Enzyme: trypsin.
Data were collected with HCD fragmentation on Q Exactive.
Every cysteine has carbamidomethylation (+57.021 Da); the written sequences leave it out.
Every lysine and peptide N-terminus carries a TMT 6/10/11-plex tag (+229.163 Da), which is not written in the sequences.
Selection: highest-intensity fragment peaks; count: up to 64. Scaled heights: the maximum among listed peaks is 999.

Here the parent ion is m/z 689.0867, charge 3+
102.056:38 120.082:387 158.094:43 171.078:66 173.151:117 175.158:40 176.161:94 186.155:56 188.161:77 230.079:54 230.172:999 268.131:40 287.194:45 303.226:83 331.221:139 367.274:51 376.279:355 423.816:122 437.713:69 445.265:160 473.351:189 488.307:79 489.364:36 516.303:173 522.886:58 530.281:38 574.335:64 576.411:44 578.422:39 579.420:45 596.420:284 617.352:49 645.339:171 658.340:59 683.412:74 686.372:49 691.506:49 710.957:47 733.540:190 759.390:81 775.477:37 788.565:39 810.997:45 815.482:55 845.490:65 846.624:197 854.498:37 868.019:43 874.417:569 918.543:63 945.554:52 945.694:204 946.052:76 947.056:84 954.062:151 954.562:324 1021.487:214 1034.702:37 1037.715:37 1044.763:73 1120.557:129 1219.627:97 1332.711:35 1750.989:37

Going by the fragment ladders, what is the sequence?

With a charge of 3+, the precursor at m/z 689.0867 amounts to 2064.238 Da as a neutral molecule.

Reading from the C-terminal end, the y series starts at water plus a proton (19.018):
y1 376.279: +357.261 = K(+229.16)
y2 733.540: +357.261 = K(+229.16)
y3 846.624: +113.084 = L/I
y4 945.694: +99.070 = V
y5 1044.763: +99.069 = V
Mass difference, last y ion to MH+: 1020.48 = a gap, not read here

b series, N-terminal end first, starting from the mass of a proton (1.007):
b1 331.221: +330.214 = T with the terminal +229.16
b2 445.265: +114.044 = N
b3 516.303: +71.038 = A
b4 645.339: +129.036 = E
b5 759.390: +114.051 = N
b6 874.417: +115.027 = D
b7 1021.487: +147.070 = F
b8 1120.557: +99.070 = V
b9 1219.627: +99.070 = V
b10 1332.711: +113.084 = L/I
Beyond the last b ion, up to the whole peptide (MH+, less water): 714.52 = perhaps K(+229.16) + K(+229.16)

Result: TNAENDFVVLKK, 2064.219 Da (calculated). The ladders do not distinguish L from I.

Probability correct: 99%
Assigned peaks:
imm(E)	102.056
imm(F)	120.082
int. ND	230.079
cleaved tag	230.172
a1	303.226
b1	331.221
y2++	367.274
y1	376.279
y3++	423.816
b2	445.265
y4++	473.351
a3	488.307
b3	516.303
y5++	522.886
y6++	596.420
a4	617.352
b4	645.339
precursor-NH3+++	683.412
y8++	710.957
y2	733.540
b5	759.390
y9++	775.477
y10++	810.997
b11++	845.490
y3	846.624
y11++	868.019
b6	874.417
y4	945.694
b7	1021.487
y5	1044.763
b8	1120.557
b9	1219.627
b10	1332.711